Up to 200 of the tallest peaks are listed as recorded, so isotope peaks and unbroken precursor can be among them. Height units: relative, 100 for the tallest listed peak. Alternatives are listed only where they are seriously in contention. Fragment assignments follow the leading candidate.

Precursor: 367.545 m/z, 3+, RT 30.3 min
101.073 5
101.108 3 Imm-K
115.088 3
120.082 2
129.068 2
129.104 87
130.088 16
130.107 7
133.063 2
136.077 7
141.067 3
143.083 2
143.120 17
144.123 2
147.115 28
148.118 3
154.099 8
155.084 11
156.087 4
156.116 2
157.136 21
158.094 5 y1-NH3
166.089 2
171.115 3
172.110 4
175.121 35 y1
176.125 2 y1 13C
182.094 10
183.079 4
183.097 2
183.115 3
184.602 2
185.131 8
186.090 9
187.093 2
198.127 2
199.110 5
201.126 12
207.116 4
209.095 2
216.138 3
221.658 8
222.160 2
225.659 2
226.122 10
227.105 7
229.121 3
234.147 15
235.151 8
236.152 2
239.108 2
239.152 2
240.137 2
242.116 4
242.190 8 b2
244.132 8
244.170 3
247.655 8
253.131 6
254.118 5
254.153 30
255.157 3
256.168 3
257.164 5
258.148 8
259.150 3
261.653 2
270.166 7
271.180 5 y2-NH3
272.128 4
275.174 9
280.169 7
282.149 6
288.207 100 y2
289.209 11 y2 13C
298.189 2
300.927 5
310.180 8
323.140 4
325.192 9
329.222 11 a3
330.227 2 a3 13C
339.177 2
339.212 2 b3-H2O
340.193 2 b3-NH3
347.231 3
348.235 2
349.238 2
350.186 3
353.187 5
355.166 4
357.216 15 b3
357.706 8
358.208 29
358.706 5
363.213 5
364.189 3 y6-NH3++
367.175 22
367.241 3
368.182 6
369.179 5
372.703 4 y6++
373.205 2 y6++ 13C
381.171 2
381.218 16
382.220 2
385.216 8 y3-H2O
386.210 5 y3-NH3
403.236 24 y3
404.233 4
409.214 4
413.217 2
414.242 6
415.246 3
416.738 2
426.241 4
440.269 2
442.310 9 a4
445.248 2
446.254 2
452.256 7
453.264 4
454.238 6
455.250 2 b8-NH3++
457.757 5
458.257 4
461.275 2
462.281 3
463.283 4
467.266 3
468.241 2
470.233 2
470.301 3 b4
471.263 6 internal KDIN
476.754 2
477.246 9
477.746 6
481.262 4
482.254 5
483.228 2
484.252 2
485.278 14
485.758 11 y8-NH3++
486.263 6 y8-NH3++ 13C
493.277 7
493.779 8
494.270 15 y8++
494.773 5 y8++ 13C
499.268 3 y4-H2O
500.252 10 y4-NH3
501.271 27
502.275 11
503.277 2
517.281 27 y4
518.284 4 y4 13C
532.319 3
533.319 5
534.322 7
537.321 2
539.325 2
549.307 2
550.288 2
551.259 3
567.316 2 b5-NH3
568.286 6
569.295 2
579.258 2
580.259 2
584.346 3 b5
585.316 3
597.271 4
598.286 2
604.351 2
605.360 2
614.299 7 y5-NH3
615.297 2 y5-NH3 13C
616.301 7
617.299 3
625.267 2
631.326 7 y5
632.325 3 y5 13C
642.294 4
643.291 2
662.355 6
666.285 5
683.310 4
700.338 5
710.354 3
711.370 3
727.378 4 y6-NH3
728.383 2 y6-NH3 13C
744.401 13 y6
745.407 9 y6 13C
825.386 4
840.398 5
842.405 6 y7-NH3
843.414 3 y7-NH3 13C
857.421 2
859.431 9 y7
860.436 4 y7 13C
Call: IKDINNDLR [99%]
Modifications: none | Formula: C46H81N15O16 | Bonds covered: 8 of 8 | Observed mass: 1099.613 Da

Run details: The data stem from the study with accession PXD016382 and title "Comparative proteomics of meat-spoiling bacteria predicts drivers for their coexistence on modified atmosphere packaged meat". Conditions of this sample: material: bacterial cells; medium: meat simulation medium; time: exponential growth phase. Enzyme used for proteolysis: trypsin. Spectra from Q Exactive HF-X, fragmentation method HCD.